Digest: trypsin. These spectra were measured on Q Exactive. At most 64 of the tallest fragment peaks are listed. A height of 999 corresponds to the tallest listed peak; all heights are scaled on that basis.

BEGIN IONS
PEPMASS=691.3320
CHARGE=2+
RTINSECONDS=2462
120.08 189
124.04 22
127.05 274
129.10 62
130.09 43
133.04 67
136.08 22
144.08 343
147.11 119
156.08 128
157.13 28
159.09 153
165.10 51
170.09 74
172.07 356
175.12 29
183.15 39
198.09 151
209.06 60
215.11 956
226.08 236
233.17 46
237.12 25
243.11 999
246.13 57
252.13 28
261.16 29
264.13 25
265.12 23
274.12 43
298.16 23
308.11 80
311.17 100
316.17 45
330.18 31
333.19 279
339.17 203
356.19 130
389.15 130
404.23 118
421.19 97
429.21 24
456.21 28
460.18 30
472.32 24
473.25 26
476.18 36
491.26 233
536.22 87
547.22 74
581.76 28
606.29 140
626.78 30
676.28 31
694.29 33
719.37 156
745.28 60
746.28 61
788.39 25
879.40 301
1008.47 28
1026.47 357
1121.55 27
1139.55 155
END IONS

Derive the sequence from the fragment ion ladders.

From precursor m/z 691.3320 and charge 2+, the neutral mass comes to 1380.649 Da.

y series from the C-terminal end, starting value H2O + H+ (19.018):
y1 147.11: +128.09 = K
y2 333.19: +186.08 = W
y3 404.23: +71.04 = A
y4 491.26: +87.03 = S
y5 606.29: +115.03 = D
y6 719.37: +113.08 = L/I
y7 879.40: +160.03 = C(+57.02)
y8 1026.47: +147.07 = F
y9 1139.55: +113.08 = L/I
End of the y ladder to MH+: 242.11 = perhaps E + L/I, or N + Q (order unknown)

b series, N-terminal residue first, counted from a proton (1.007):
b1 172.07: +171.06 = N with the terminal +57.02
b2 243.11: +71.04 = A
b3 356.19: +113.08 = L/I

The peptide that matches is (cam)-NALFC(cam)LDSAWK, with a calculated mass of 1380.650 Da. The mass differences alone cannot distinguish L from I.

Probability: 85%
Interpreted peaks: Imm-F = 120.08; y1-H2O = 129.10; y1-NH3 = 130.09; Imm-C(cam) = 133.04; a1 = 144.08; y1 = 147.11; Imm-W = 159.09; b1 = 172.07; a2 = 215.11; b2-NH3 = 226.08; int(LF-CO) = 233.17; b2 = 243.11; int(C(cam)L-CO) = 246.13; int(LF) = 261.16; int(C(cam)L) = 274.12; int(FC(cam)) = 308.11; y2-NH3 = 316.17; y2 = 333.19; b3-NH3 = 339.17; b3 = 356.19; int(C(cam)LD) = 389.15; y3 = 404.23; int(LFC(cam)) = 421.19; int(DSAW) = 460.18; y4-H2O = 473.25; int(C(cam)LDS) = 476.18; y4 = 491.26; int(FC(cam)LD) = 536.22; y5 = 606.29; y6 = 719.37; y7 = 879.40; y8-H2O = 1008.47; y8 = 1026.47; y9-H2O = 1121.55; y9 = 1139.55